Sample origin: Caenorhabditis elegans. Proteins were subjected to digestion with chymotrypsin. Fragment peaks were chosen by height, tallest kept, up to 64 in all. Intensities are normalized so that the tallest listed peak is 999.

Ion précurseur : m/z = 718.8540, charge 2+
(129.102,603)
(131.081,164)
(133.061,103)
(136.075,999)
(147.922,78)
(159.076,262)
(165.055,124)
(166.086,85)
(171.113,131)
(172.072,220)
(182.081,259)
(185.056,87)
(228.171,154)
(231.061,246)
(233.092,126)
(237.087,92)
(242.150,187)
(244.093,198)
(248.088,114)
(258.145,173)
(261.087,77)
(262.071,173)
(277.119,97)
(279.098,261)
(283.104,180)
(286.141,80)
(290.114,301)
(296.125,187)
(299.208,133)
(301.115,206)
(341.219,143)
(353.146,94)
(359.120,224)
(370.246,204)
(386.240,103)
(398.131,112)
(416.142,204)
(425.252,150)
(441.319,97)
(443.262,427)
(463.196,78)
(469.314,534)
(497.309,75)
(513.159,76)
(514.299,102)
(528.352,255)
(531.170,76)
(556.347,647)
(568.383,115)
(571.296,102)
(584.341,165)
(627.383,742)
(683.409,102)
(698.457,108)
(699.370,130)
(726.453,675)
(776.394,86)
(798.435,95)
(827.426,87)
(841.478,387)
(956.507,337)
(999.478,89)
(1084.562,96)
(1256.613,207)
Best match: SAVKGIAVDDQGNY [secure]
PTMs: none; Monoisotopic mass: 1435.6943 Da; Intensity explained: 67%; Source protein: WD repeat-containing protein 46 (wdr-46, Q19873); Taxon: Caenorhabditis elegans; Observed mass: 1435.693 Da
Fragment assignments:
y1+: 182.081
y2+: 296.125
y3+: 353.146
b2+: 159.076
b3+: 258.145
b4+: 386.240
b5+: 443.262
b6+: 556.347
b7+: 627.383
b8+: 726.453
b9+: 841.478
b10+: 956.507
b11+: 1084.562
b12++: 571.296
y2-NH3+: 279.098
y4-H2O+: 463.196
b5-H2O+: 425.252
a2+: 131.081
a6+: 528.352
a8+: 698.457
int AV: 171.113
int GN: 172.072
int VK: 228.171
int DD: 231.061
int GIA: 242.150
int DQ: 244.093
int AVD: 286.141
int AVK: 299.208
int DQG: 301.115
int GIAV: 341.219
int DDQ: 359.120
int KGIA: 370.246
int DDQG: 416.142
immonium Y: 136.075